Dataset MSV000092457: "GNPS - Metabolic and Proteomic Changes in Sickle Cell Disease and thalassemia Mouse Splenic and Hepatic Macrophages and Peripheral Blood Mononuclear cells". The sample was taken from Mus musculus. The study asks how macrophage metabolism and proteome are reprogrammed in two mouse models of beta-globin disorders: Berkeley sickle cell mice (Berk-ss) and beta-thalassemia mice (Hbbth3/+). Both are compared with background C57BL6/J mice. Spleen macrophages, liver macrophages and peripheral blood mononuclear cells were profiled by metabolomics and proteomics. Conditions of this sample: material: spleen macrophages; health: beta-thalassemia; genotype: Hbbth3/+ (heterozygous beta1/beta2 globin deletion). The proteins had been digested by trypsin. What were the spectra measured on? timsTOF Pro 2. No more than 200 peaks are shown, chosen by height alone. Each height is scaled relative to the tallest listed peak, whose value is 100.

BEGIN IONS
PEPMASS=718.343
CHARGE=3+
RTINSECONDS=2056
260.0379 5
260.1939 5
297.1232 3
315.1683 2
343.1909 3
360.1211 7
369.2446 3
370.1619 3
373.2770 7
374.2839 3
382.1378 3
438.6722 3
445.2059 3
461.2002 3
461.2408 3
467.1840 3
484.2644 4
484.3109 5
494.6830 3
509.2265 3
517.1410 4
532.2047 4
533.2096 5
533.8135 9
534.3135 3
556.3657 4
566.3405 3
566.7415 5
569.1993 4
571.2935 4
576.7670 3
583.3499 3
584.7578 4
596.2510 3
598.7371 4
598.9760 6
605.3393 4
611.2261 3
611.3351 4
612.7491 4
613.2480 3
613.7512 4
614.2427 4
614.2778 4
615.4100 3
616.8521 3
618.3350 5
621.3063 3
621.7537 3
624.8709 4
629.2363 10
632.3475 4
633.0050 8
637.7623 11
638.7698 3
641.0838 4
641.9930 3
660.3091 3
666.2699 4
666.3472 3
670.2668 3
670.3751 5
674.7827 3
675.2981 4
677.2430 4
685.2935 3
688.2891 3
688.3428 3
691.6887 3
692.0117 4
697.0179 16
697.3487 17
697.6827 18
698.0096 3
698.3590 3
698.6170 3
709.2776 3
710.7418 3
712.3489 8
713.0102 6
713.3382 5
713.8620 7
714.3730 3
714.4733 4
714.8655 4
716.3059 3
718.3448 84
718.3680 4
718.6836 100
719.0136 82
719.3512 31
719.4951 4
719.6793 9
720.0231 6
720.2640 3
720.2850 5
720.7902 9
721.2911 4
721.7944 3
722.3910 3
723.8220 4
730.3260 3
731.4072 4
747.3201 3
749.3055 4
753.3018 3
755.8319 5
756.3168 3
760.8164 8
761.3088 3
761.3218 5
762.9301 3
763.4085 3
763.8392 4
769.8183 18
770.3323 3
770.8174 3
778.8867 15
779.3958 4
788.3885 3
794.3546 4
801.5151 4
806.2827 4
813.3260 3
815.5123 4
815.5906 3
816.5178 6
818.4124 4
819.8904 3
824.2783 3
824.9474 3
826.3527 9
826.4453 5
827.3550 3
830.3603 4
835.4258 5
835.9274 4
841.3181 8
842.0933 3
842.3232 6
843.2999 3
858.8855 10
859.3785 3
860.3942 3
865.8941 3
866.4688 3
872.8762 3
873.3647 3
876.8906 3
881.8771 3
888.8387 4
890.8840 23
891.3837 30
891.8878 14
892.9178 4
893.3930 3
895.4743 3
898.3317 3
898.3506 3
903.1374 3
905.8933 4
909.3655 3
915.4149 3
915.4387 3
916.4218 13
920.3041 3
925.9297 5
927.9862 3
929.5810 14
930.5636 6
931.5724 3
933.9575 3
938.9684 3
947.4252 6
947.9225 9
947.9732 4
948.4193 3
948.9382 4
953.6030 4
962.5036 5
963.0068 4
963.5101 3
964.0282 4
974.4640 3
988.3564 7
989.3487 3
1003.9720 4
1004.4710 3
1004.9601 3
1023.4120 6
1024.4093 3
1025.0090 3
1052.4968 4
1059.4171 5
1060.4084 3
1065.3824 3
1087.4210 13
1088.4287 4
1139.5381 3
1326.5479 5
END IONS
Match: C[+39.9949]DVRDPDM[+15.9949]VHNTVLELIK (70%)
Fragment assignments: 718.68 prec³⁺+i, 718.34 prec³⁺, 719.01 prec³⁺+2i, 719.35 prec³⁺+3i, 891.38 b15²⁺+i, 890.88 b15²⁺, 697.68 prec-CH4SO³⁺+2i, 769.82 b13²⁺, 697.35 prec-CH4SO³⁺+i, 697.02 prec-CH4SO³⁺, 929.58 y8, 891.89 b15²⁺+2i, 1087.42 b9, 629.24 b5, 826.35 b14²⁺, 947.92 b16²⁺+i, 533.81 y9²⁺, 760.82 b13-H2O²⁺, 841.32 b7, 712.35 prec-H2O³⁺, 360.12 internal PDM[+15.9949], 373.28 y3, 988.36 b8, 1023.41 b9-CH4SO, 842.32 b7+i, 947.43 b16²⁺, 1059.42 a9, 720.29 b12²⁺, 260.19 y2, 761.32 b13-H2O²⁺+i, 484.31 y4-H2O, 1088.43 b9+i, 714.47 y6, 1003.97 b17²⁺, 612.75 b10²⁺, 613.75 b10²⁺+2i, 815.51 y7, 613.25 b10²⁺+i, 374.28 y3+i, 1004.47 b17²⁺+i, 615.41 y5, 714.37 y12²⁺, 881.88 b15-H2O²⁺, 494.68 b8²⁺, 534.31 y9²⁺+i, 761.31 b13-NH3²⁺, 583.35 y10²⁺, 611.23 b5-H2O, 596.25 internal PDM[+15.9949]VH, 948.42 b16²⁺+2i, 824.28 b7-NH3, 1024.41 b9-CH4SO+i, 315.17 internal NTV